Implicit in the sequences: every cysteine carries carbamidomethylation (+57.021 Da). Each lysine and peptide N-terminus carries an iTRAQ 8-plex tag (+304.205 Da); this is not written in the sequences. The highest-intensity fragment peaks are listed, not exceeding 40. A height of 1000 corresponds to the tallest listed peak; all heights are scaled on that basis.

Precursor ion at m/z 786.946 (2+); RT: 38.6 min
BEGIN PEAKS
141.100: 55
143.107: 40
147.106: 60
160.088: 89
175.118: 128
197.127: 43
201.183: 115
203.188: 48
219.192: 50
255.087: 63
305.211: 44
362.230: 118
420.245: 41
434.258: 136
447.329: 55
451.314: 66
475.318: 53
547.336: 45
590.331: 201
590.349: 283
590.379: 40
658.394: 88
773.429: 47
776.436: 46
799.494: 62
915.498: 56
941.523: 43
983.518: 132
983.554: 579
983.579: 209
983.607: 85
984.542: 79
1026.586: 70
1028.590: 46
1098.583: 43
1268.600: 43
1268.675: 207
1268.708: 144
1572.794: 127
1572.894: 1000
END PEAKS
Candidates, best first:
1. GLDPVEILQER	99%
PTMs: only the fixed ones
Calculated monoisotopic mass: 1571.8826 Da
Matched intensity: 51%
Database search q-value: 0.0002
Neutral mass: 1571.877 Da
Residues the ladder does not order: P4-E6, L8-E10
Ions assigned:
175.118 → y1+
658.394 → y5+
983.554 → y8+
1098.583 → y9+
362.230 → b1+
475.318 → b2+
590.349 → b3+
915.498 → b6+
1028.590 → b7+
447.329 → a2+
1572.894 → precursor+
305.211 → whole tag

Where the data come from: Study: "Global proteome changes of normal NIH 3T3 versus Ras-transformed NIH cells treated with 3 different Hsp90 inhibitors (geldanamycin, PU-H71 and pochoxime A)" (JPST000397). Source species: Mus musculus. Experimental condition: material: cultured fibroblast cells; time: 24 h treatment; medium: DMEM with 10% fetal bovine serum; mixed in run: normal NIH-3T3 and Ras-transformed NIH-3T3 cells treated with vehicle (DMSO), geldanamycin, PU-H71 or pochoxime A. enzyme=trypsin. Data acquired on TripleTOF 5600.